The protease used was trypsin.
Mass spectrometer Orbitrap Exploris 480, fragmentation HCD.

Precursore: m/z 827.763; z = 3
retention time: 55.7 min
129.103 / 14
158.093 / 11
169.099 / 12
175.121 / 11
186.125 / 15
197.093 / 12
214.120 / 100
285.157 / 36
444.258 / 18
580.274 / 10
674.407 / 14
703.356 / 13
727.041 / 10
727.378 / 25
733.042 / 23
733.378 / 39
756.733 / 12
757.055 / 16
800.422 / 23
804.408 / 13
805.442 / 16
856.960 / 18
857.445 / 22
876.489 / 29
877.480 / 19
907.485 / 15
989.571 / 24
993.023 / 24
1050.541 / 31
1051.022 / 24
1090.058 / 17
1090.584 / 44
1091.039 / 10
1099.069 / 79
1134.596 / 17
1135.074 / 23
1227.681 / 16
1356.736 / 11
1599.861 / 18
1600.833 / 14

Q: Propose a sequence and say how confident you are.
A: VNAPDGNTIAATEHTIAMMLALAR
How sure: 0.99

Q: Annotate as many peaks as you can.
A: y1 175.121, y6 674.407, y7 805.442, y8 876.489, y9 989.571, y11 1227.681, y12 1356.736, y15 1599.861, y15^2 800.422, y16^2 856.960, y17^2 907.485, y19^2 993.023, y20^2 1050.541, y21^2 1099.069, y21^3 733.042, y22^2 1134.596, b2 214.120, b3 285.157, y1-NH3 158.093, y21-H2O^2 1090.058, b2-NH3 197.093, a2 186.125, AP internal 169.099, y21^3+i 733.378